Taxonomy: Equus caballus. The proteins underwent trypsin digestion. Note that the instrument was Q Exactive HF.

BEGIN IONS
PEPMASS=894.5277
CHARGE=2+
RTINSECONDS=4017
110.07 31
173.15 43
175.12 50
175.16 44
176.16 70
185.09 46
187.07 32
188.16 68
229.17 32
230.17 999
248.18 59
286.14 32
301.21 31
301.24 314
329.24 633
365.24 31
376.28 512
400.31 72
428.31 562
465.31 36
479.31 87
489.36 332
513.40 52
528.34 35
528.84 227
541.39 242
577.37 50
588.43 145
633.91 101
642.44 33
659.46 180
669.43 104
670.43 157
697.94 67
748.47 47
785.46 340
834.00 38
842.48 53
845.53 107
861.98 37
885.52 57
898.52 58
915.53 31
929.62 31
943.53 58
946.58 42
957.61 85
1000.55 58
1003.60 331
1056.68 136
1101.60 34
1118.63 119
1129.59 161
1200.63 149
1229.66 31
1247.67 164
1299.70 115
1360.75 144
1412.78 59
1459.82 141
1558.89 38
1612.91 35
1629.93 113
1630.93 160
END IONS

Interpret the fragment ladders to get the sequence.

Precursor at m/z 894.5277 and 2+, hence neutral mass 1787.041 Da.

y series from the C-terminal end, starting value H2O + H+ (19.018):
y1 376.28: +357.26 = K(+229.16)
y2 489.36: +113.08 = L/I
y3 588.43: +99.07 = V
y4 659.46: +71.03 = A
y ion 845.53: +186.07 = a gap, perhaps W, or A + D, or E + G
y ion 946.58: +101.05 = T
y ion 1003.60: +57.02 = G
y ion 1118.63: +115.03 = D
y ion 1247.67: +129.04 = E
y ion 1360.75: +113.08 = L/I
y ion 1459.82: +99.07 = V
Beyond the last y ion, up to the whole peptide (MH+): 328.23 = V with the terminal +229.16

b-ion ladder, read starting at the N-terminus, from a single proton (1.007):
b1 329.24: +328.23 = V with the terminal +229.16
b2 428.31: +99.07 = V
b3 541.39: +113.08 = L/I
b4 670.43: +129.04 = E
b5 785.46: +115.03 = D
b6 842.48: +57.02 = G
b7 943.53: +101.05 = T
b8 1000.55: +57.02 = G
b9 1129.59: +129.04 = E
b10 1200.63: +71.04 = A
b11 1299.70: +99.07 = V
b12 1412.78: +113.08 = L/I
MH+ minus water minus the last b ion: 357.26 = K(+229.16)

Sequence matched: [+229.1629]-VVIEDGTGEAVLK[+229.1629] (theoretical mass 1787.045 Da). These steps cannot tell L from I.

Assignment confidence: confident, 99%
Ion assignments: 187.07 internal-GE | 230.17 whole tag | 301.24 a1 | 329.24 b1 | 376.28 y1 | 400.31 a2 | 428.31 b2 | 489.36 y2 | 513.40 a3 | 541.39 b3 | 588.43 y3 | 642.44 y4-17 | 659.46 y4 | 670.43 b4 | 785.46 b5 | 842.48 b6 | 845.53 y6 | 885.52 precursor-18^2 | 915.53 a7 | 943.53 b7 | 946.58 y7 | 1000.55 b8 | 1003.60 y8 | 1101.60 y9-17 | 1118.63 y9 | 1129.59 b9 | 1200.63 b10 | 1229.66 y10-18 | 1247.67 y10 | 1299.70 b11 | 1360.75 y11 | 1412.78 b12 | 1459.82 y12